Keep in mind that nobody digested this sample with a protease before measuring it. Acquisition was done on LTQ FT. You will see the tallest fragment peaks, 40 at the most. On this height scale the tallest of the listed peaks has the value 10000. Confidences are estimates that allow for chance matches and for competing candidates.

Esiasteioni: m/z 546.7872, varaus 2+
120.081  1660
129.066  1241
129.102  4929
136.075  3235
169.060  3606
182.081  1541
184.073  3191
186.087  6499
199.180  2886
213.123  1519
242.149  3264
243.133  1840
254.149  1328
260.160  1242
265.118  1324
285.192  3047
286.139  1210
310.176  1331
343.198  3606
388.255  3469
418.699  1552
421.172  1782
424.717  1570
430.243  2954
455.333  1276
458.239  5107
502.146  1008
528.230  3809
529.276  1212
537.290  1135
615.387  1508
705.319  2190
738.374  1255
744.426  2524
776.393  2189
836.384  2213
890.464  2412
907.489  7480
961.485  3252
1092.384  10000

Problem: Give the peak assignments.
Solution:
immonium Y 136.075
b2-NH3 169.060
b2 186.087
y2-H2O 242.149
y2-NH3 243.133
y2 260.160
y3 388.255
internal-QYE 421.172
y5 615.387
b6 705.319
y6 744.426
y7-NH3 890.464
y7 907.489

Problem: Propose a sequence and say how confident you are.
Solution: GQYEQVKQL (almost certain)

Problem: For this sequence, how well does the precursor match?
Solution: Computed m/z 546.7878, giving -1.2 ppm error.

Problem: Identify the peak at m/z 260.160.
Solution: The ion y2 gives the peak at m/z 260.160; it corresponds to the last 2 residues (QL), charge 1+.

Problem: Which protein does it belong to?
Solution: CCR4-NOT transcription complex subunit 1 (CNOT1, A5YKK6), residues 464 to 472.

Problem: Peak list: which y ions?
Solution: y2, y3, y5, y6 and y7.